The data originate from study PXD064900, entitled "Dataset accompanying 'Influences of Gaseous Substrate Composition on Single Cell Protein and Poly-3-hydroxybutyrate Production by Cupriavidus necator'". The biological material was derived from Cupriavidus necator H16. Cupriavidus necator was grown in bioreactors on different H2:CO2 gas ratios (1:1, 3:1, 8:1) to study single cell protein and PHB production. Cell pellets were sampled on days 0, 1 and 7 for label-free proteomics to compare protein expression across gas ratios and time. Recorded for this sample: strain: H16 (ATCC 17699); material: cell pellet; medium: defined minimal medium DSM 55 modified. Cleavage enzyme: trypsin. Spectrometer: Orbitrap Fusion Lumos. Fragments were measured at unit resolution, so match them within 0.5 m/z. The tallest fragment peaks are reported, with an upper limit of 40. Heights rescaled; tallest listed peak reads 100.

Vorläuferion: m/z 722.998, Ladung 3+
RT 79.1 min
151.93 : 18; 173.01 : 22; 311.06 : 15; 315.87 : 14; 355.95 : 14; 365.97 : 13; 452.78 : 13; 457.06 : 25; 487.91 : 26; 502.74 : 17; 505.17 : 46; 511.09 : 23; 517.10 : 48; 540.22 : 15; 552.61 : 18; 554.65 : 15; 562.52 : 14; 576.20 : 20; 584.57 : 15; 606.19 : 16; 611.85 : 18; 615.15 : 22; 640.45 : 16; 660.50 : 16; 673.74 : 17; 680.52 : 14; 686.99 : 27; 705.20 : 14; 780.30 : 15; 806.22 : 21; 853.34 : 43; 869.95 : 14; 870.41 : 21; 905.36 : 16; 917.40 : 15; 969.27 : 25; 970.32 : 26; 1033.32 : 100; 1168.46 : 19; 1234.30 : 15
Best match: TVKQESFNSIYM[Oxidation]M[Oxidation]ADSGAR
Confidence: 0.90
Other contenders: none found
Modified residues: oxidation on M12 and oxidation on M13; Molecular formula: C90H143N25O33S2; Matched intensity: 46%; Bond coverage: 6 of 18; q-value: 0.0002; Stretches of unproven order: T1-Q4, E5-S9, D15-R19
Marked peaks: 173.01: a2, 311.06: b3-H2O, 457.06: b4, 505.17: y5, 511.09: b9(2+), 517.10: y9(2+), 576.20: y6, 640.45: b11-H2O(2+), 705.20: y7-H2O, 853.34: y8-NH3, 870.41: y8, 917.40: b8-NH3, 1033.32: y9 or y18(2+)